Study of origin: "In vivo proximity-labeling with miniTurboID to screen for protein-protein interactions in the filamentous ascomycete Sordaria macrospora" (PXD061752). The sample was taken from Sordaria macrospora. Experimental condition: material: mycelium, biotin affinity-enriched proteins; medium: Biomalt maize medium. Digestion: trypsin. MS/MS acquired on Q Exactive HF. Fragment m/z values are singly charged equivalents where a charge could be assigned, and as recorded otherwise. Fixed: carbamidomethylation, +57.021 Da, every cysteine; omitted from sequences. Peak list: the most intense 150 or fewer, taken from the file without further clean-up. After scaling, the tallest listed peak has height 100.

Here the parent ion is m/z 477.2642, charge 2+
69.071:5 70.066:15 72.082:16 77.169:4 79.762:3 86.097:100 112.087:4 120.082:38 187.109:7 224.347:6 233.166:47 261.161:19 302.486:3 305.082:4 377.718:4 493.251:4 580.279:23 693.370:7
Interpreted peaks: 493.25 y5, 580.28 y6, 693.37 y7, 261.16 b2, 233.17 a2, 86.10 imm(L/I), 112.09 imm(R-NH3), 120.08 imm(F)
Top candidate: IFLSGGFGR (confidence 90%)
PTMs: none
Chemical formula: C45H68N12O11
Precursor mass error: +0.8 ppm
Explained intensity: 78%
Cleavages seen: 3 of 8
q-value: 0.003
Source protein: Hsp70 protein (SMACR_08182, A0A8S8ZNT1)
Protein positions: 506-514
Precursor neutral mass: 952.514 Da
Order not shown by the fragments: I1-F2, G5-R9